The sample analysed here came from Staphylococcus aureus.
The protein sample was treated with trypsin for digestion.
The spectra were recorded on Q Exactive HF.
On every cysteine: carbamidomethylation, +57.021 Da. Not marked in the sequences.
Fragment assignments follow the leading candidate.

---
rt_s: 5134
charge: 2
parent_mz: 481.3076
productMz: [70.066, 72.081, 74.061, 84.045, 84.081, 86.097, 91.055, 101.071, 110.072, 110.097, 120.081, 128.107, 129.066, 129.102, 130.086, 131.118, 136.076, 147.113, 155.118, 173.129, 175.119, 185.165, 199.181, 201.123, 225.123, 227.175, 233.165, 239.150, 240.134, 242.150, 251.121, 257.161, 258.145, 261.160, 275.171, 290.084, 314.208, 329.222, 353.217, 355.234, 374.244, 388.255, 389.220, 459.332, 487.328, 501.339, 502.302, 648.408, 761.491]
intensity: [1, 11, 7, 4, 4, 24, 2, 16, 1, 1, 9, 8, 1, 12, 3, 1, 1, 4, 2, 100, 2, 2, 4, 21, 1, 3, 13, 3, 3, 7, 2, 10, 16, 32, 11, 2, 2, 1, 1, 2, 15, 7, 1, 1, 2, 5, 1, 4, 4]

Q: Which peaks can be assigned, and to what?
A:
Imm-V 72.081
a1 74.061
Imm-Q-NH3 84.045
Imm-K-NH3 84.081
Imm-L/I 86.097
Imm-Q 101.071
Imm-F 120.081
y1-H2O 129.102
y1-NH3 130.086
y1 147.113
a2 173.129
int. LI-CO 199.181
b2 201.123
int. LI 227.175
int. LF-CO 233.165
int. IQ 242.150
y2-H2O 257.161
y2-NH3 258.145
int. LF 261.160
y2 275.171
b3 314.208
int. LIQ 355.234
int. LFL 374.244
y3 388.255
int. LFLI 487.328
y4 501.339
int. FLIQ 502.302
y5 648.408
y6 761.491

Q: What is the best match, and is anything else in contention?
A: TVLFLIQK (0.99)

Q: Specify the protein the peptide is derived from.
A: Probable nicotinate-nucleotide adenylyltransferase (nadD, A0A2X2JV03), residues 348 to 355; it is shared, with other genes numbering 10.

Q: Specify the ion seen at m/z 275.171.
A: m/z 275.171 is assigned as y2, that is, the last 2 residues (QK), charge 1+.

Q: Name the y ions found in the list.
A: y1, y2, y3, y4, y5 and y6.